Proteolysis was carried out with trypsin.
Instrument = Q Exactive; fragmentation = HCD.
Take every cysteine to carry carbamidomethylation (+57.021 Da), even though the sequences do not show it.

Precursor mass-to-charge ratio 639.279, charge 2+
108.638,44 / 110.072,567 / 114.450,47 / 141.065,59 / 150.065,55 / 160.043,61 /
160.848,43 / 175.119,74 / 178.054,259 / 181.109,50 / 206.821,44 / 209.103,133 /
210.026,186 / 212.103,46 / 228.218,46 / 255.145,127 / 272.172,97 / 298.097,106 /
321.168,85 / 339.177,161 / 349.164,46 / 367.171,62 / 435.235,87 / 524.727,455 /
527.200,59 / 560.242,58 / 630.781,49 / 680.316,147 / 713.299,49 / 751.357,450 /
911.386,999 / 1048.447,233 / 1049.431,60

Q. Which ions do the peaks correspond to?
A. y7 911.386, Imm-H 110.072, y8 2+ 524.727, y6 751.357, y8 1048.447, a4 339.177, y5 680.316, int. AH 209.103, y2-NH3 255.145, int. HC 298.097, y2 272.172, y3 435.235, y1 175.119, b4 367.171, b2-H2O 141.065, b5 527.200, y9 2+ 560.242, int. AH-CO 181.109, b4-H2O 349.164, b3-H2O 212.103

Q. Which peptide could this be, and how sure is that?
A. GTAHCANMYPR
Confidence in the match: 0.99
Other candidates: none